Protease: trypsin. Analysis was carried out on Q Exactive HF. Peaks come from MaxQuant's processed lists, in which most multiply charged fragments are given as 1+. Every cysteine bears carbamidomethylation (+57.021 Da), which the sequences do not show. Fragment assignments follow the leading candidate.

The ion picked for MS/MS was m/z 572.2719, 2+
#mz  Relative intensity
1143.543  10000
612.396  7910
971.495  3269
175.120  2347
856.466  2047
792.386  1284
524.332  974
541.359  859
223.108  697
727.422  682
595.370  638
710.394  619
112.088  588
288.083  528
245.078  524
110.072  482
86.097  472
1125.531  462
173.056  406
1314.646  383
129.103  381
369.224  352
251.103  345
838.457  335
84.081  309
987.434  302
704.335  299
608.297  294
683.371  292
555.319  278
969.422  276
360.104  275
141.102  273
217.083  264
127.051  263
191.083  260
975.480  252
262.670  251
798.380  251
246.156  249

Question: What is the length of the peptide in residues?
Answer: A total of 10 residues.

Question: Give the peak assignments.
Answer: 175.120: y(1) +R, 541.359: y(4) +PLR, 612.396: y(5) +A, 727.422: y(6) +D, 856.466: y(7) +E, 971.495: y(8) +D, 173.056: b(2) +GD, 288.083: b(3) +D, 969.422: b(9), 524.332: y(4)-NH3, 595.370: y(5)-NH3, 710.394: y(6)-NH3, 838.457: y(7)-H2O, 1143.543: p, 217.083: DE-CO internal, 245.078: DE internal, 360.104: DDE internal, 86.097: Imm-L/I, 112.088: Imm-R-NH3

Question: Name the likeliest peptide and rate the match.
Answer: GDDEDAPLRR (prob. 99%)

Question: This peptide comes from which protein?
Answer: Uncharacterized protein (SRIMR7_31620, A0ABY3ZAB8), residues 352 to 361.

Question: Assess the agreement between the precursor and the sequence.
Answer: We calculate m/z 572.2731, so the error is -2.1 ppm.

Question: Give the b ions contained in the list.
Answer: b2, b3 and b9.

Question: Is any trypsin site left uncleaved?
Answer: Uncut after R9; total 1.